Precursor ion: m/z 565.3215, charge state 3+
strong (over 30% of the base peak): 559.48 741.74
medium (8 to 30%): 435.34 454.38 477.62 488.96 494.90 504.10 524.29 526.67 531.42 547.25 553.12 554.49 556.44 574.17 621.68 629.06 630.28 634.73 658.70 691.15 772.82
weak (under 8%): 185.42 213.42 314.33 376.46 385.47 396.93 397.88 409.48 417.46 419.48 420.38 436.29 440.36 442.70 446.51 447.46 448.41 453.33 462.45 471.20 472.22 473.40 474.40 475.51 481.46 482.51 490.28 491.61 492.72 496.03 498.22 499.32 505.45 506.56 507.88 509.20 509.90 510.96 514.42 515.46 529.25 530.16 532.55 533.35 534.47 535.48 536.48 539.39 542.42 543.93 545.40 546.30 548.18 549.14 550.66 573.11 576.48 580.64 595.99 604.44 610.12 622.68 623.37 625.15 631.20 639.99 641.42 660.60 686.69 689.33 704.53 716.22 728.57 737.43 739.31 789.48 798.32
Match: VLTLC[Carbamidomethyl]SDLK[TMT6plex]PYR
Match confidence: secure, 99%
Mods: carbamidomethylation on C5 and a TMT 6/10/11-plex tag on K9 | Chemical formula: C73[13C]4H129N18[15N]O21S | Precursor error: -0.5 ppm | Matched intensity: 35% | Cleavages seen: 5 of 11 | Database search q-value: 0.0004 | Protein: CD109 antigen (Cd109, Q8R422) | Organism: Mus musculus | Residues whose order the peaks leave open: V1-L2, S6-K9, P10-R12
Fragment assignments: y3 at 435.34, y7(2+) at 554.49, y8(2+) at 634.73, y9(2+) at 691.15, y10(2+) at 741.74, y10(3+) at 494.90, precursor-H2O(3+) at 559.48, y3+i at 436.29

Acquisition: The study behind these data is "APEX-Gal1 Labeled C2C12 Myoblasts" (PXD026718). Species: Mus musculus. Conditions of this sample: strain: C2C12; material: myoblast cells; treatment: APEX-galectin-1 proximity labeling; extract: streptavidin enrichment of biotinylated proteins. enzyme=trypsin. Instrument = Orbitrap Fusion; fragmentation = CID. MS2 resolution: low (0.5 m/z tolerance).